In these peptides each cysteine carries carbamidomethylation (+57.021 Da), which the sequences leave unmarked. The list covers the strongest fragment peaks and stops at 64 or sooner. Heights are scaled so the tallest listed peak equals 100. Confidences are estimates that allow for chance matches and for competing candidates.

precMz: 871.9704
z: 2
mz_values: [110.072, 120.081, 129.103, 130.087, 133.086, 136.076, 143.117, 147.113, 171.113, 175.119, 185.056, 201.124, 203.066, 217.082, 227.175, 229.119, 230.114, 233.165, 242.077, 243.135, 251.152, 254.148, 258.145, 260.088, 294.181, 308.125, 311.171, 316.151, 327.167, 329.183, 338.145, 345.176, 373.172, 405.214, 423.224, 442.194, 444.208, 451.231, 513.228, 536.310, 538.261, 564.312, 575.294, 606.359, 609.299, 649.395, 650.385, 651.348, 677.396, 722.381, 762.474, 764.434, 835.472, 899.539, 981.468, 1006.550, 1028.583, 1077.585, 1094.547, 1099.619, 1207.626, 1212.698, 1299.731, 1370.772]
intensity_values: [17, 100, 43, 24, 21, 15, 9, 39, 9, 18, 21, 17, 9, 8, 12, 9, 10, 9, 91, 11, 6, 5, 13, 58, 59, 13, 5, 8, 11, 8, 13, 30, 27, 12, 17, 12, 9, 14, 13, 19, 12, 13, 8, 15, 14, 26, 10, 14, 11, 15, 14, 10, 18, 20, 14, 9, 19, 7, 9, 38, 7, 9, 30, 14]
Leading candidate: DSGLASLAEHILLEFK, probability 0.99
Calculated mass: 1741.9251 Da
Precursor mass error: +0.7 ppm
Intensity explained: 75%
Cleavages seen: 14 of 15
Precursor neutral mass: 1741.926 Da
Annotation: y1 = 147.113; y2 = 294.181; y3 = 423.224; y4 = 536.310; y5 = 649.395; y6 = 762.474; y7 = 899.539; y8 = 1028.583; y9 = 1099.619; y10 = 1212.698; y11 = 1299.731; y12 = 1370.772; b2 = 203.066; b3 = 260.088; b4 = 373.172; b5 = 444.208; b10 = 981.468; b11 = 1094.547; b12 = 1207.626; y1-H2O = 129.103; y1-NH3 = 130.087; y3-H2O = 405.214; b2-H2O = 185.056; b3-H2O = 242.077; b6-H2O = 513.228; a4 = 345.176; int GL-CO = 143.117; int GL = 171.113; int SL = 201.124; int IL = 227.175; int LE = 243.135; int HI = 251.152; int SGL = 258.145; int SGLA = 329.183; int AEH = 338.145; int LAEH = 451.231; immonium H = 110.072; immonium F = 120.081

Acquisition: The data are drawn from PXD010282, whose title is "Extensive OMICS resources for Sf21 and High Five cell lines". Species in the dataset: Spodoptera frugiperda and Trichoplusia ni. Conditions of this sample: strain: Sf21; material: cells; extract: tryptic peptides, high pH reversed-phase prefractionated; method: MaxQuant Andromeda peak list, HCD FTMS. The protease here was trypsin. Fragments with a clear isotope pattern were recalculated as singly charged ions.